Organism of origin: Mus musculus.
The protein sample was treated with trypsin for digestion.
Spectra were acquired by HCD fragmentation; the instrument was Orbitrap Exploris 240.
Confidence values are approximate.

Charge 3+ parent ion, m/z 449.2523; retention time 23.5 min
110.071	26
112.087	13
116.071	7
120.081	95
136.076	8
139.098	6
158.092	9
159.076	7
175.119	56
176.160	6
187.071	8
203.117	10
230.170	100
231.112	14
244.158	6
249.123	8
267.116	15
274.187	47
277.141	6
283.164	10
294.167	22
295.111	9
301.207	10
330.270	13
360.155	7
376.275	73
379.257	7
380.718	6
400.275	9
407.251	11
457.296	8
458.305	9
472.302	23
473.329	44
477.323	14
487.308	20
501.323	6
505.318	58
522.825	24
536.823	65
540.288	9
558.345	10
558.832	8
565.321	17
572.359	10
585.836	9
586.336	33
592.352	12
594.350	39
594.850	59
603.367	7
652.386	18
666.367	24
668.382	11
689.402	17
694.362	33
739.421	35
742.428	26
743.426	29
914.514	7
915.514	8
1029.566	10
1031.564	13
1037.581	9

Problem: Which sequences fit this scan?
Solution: RHLTGEFEK(+229.16)
Chance of being right: 0.99

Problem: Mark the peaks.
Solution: immonium H (110.071); immonium R-NH3 (112.087); immonium F (120.081); intact tag (230.170); y2-H2O++ (244.158); b2-NH3 (277.141); b5++ (283.164); b2 (294.167); y1 (376.275); a3 (379.257); b3 (407.251); y2-H2O (487.308); y2 (505.318); b5 (565.321); y3 (652.386); a6 (666.367); b6 (694.362)

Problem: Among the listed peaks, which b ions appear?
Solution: b2, b3, b5 and b6.

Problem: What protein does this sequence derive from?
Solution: GTP-binding nuclear protein Ran, testis-specific isoform (Rasl2-9, Q61820), residues 29 to 37 (not unique: other genes encoding it, 2).

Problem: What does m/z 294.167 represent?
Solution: Ion b2 is the peak at m/z 294.167: the first 2 residues (RH), charge 1+.